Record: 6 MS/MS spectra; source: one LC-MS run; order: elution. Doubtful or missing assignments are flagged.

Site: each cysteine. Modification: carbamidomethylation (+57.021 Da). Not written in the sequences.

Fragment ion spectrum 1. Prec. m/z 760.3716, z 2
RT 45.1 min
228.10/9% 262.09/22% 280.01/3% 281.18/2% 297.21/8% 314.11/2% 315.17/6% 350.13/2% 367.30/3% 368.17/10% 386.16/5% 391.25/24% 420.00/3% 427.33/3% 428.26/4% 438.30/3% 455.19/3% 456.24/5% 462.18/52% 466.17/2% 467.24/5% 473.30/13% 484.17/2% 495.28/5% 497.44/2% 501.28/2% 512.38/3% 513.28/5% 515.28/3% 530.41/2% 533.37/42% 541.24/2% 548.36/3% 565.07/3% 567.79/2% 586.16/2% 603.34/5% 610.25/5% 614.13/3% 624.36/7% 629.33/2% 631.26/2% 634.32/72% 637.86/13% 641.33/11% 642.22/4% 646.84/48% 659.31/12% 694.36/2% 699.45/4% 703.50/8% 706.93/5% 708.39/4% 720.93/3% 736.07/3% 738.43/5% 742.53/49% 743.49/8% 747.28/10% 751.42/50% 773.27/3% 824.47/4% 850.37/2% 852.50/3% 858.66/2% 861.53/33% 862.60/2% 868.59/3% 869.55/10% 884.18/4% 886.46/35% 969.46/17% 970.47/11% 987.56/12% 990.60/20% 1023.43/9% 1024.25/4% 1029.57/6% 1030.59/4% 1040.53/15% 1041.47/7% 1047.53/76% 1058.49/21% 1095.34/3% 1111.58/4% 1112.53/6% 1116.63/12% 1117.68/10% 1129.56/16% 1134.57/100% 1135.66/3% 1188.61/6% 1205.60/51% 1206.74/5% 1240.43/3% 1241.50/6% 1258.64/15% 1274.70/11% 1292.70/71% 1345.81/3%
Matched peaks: 262.09 -> y2, 391.25 -> y3, 462.18 -> y4, 533.37 -> y5, 634.32 -> y6, 747.28 -> y7, 861.53 -> y8, 990.60 -> y9, 1047.53 -> y10, 1134.57 -> y11, 567.79 -> y11++, 1205.60 -> y12, 603.34 -> y12++, 1292.70 -> y13, 646.84 -> y13++, 228.10 -> b2, 315.17 -> b3, 386.16 -> b4, 473.30 -> b5, 530.41 -> b6, 659.31 -> b7, 886.46 -> b9, 987.56 -> b10, 1058.49 -> b11, 1129.56 -> b12, 1258.64 -> b13, 1029.57 -> y10-H2O, 1116.63 -> y11-H2O, 1188.61 -> y12-NH3, 1274.70 -> y13-H2O, 637.86 -> y13-H2O++, 297.21 -> b3-H2O, 368.17 -> b4-H2O, 455.19 -> b5-H2O, 456.24 -> b5-NH3, 513.28 -> b6-NH3, 641.33 -> b7-H2O, 969.46 -> b10-H2O, 1040.53 -> b11-H2O, 1111.58 -> b12-H2O, 1112.53 -> b12-NH3, 1241.50 -> b13-NH3, 751.42 -> precursor-H2O++, 862.60 -> y8 isotope, 1117.68 -> y11-H2O isotope, 1135.66 -> y11 isotope, 1206.74 -> y12 isotope
Best match: NLSASGENLTAAESR, probability 99%

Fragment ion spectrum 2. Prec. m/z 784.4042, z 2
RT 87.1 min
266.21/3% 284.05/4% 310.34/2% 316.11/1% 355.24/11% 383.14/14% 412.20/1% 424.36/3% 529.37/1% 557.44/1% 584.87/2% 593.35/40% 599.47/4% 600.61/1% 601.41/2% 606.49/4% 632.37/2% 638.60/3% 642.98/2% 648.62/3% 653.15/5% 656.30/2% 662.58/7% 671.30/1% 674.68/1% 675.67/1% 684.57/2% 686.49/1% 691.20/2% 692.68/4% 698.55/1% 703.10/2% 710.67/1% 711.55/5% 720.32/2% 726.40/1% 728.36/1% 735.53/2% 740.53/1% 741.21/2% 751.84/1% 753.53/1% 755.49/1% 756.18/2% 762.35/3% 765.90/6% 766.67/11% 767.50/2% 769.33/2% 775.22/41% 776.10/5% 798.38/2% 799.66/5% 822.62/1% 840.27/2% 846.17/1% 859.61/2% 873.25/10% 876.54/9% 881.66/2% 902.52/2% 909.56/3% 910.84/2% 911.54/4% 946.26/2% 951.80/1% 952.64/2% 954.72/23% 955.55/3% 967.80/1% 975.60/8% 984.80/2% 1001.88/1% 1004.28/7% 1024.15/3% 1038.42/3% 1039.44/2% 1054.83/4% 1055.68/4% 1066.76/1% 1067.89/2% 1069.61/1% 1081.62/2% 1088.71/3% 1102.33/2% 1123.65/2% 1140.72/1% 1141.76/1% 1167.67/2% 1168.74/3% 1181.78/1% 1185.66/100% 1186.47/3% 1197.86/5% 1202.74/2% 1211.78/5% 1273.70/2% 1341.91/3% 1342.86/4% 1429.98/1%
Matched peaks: 762.35 -> y6, 876.54 -> y7, 975.60 -> y8, 1088.71 -> y9, 1185.66 -> y10, 1341.91 -> y12, 284.05 -> b3, 383.14 -> b4, 593.35 -> b6, 692.68 -> b7, 1168.74 -> y10-NH3, 266.21 -> b3-H2O, 902.52 -> b9-H2O, 355.24 -> a4, 775.22 -> precursor-H2O++, 1186.47 -> y10 isotope
Best match: [Delta:H(2)C(2)]-ISGVPIVNNEEDQK, probability 90%

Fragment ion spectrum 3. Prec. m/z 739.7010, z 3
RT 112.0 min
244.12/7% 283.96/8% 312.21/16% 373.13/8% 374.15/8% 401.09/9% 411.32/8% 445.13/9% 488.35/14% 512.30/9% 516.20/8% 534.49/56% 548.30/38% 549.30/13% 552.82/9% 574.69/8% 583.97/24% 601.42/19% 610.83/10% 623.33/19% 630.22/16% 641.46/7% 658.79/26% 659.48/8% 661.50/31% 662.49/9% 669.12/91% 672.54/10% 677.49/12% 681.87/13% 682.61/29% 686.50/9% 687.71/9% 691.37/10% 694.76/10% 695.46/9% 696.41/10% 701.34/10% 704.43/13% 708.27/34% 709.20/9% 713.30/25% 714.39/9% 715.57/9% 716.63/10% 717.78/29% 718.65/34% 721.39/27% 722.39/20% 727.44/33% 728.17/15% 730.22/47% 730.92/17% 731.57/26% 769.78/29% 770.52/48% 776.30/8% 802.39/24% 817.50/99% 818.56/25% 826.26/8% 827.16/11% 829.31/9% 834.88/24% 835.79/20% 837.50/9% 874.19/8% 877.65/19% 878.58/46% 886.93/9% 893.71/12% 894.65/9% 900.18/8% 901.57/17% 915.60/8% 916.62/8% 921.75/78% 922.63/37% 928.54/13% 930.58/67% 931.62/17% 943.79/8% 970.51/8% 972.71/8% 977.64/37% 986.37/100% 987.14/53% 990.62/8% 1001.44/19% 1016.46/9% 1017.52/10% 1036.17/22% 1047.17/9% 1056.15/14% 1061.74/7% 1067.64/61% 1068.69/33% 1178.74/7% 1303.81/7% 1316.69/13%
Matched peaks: 445.13 -> y4, 516.20 -> y5, 630.22 -> y6, 731.57 -> y7, 802.39 -> y8, 901.57 -> y9, 972.71 -> y10, 401.09 -> b4, 1017.52 -> b10, 623.33 -> b12++, 1316.69 -> b13, 658.79 -> b13++, 708.27 -> b14++, 886.93 -> b18++, 915.60 -> b19++, 1036.17 -> b21++, 900.18 -> y18-H2O++
Best match: [Delta:H(2)C(2)]-SGETEDSTIADIAVATNAGQIK, probability 35%; something unlisted, probability 65%

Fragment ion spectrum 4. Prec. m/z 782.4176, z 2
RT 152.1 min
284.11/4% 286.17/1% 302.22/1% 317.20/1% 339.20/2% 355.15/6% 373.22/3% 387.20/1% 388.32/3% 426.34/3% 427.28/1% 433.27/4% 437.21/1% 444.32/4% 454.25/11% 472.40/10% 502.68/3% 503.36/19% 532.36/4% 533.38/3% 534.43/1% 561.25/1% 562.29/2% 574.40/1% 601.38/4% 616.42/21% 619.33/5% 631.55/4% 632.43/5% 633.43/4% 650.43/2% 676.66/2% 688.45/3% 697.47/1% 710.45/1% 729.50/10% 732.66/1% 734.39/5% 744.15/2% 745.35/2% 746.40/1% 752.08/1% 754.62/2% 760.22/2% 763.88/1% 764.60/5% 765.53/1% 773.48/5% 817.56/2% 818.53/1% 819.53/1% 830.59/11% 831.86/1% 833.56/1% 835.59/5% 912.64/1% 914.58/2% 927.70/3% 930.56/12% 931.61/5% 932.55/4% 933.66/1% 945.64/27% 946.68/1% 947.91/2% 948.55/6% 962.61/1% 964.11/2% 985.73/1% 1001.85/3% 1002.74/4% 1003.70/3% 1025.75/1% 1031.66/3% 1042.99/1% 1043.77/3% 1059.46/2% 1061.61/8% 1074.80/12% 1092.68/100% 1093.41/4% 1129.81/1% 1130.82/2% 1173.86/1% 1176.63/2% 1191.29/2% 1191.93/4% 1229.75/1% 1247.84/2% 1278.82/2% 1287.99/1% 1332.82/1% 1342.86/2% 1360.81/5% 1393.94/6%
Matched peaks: no assignments
Best match: no peptide assigned

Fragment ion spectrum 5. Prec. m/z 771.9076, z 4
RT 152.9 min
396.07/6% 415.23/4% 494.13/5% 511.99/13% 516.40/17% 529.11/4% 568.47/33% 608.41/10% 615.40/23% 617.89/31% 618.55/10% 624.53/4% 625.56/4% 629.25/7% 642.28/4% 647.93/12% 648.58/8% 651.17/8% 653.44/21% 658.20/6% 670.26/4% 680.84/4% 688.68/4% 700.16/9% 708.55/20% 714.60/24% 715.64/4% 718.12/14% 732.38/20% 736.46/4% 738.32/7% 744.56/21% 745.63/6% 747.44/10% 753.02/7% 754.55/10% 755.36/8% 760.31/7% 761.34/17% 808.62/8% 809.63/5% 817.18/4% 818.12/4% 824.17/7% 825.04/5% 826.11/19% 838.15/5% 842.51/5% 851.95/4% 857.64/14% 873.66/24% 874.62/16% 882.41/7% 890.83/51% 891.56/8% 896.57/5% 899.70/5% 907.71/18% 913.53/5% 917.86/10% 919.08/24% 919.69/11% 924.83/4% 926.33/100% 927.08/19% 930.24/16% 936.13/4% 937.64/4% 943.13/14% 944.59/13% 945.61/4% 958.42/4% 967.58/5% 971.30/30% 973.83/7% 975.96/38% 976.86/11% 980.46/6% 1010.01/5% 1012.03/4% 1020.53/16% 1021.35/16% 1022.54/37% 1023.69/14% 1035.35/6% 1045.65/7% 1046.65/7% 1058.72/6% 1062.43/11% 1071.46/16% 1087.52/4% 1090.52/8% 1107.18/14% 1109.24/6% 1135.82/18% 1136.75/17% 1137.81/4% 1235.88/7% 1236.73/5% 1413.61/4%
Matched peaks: 516.40 -> y5, 615.40 -> y6, 744.56 -> y7, 873.66 -> y8, 944.59 -> y9, 1045.65 -> y10, 826.11 -> y15++, 890.83 -> y16++, 926.33 -> y17++, 975.96 -> y18++, 608.41 -> b6, 808.62 -> b8, 907.71 -> b9, 1022.54 -> b10, 1135.82 -> b11, 568.47 -> b11++, 617.89 -> b12++, 718.12 -> b14++, 971.30 -> b18++, 1020.53 -> b19++, 1071.46 -> b20++, 1235.88 -> b23++, 1062.43 -> b20-H2O++, 745.63 -> y7 isotope, 809.63 -> b8 isotope, 874.62 -> y8 isotope, 945.61 -> y9 isotope, 1023.69 -> b10 isotope
Best match: VPTPNVSLVDLVAELNQEVTAEEVNAALK, carrying a sodium ion in place of a proton (+21.982 Da) at an undetermined site, probability 90%

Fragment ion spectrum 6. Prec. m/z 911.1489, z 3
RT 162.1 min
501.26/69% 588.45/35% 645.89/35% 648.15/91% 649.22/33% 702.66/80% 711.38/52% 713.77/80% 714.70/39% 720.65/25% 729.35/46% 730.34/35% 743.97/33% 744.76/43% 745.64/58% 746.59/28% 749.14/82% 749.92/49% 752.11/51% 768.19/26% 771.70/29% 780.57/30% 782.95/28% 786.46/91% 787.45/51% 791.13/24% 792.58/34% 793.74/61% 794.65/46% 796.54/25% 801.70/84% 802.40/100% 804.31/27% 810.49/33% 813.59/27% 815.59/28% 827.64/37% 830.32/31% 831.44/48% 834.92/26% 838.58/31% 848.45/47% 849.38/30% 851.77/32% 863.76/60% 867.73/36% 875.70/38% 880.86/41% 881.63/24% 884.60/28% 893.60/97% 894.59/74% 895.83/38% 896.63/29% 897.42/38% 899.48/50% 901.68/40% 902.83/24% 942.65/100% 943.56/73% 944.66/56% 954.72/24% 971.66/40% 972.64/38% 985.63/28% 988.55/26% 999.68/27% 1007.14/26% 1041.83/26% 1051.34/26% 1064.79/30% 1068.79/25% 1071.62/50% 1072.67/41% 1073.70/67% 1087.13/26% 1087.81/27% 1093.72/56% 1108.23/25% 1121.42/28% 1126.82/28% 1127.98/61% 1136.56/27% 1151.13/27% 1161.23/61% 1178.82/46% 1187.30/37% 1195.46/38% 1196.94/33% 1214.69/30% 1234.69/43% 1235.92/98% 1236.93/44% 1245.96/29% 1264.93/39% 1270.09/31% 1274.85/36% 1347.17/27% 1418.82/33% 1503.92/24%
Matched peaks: 942.65 -> y9, 1071.62 -> y10, 1234.69 -> y11, 1418.82 -> y13, 838.58 -> y16++, 713.77 -> b15++, 749.14 -> b16++, 1151.13 -> y22-H2O++, 1072.67 -> y10 isotope
Best match: GLAGLSEEQVAASVIAYEPIWAIGTGK picked at isotope +1, probability 50%; something unlisted, probability 50%

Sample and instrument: Origin (species): Bacillus subtilis subsp. subtilis str. 168. Sample details: strain: 168 trp+; material: cells; extract: trypsin digest; method: LTQ Orbitrap Elite, CID. Proteins were digested with trypsin. Which fragmentation method? CID. MS2 resolution: low (0.5 m/z tolerance).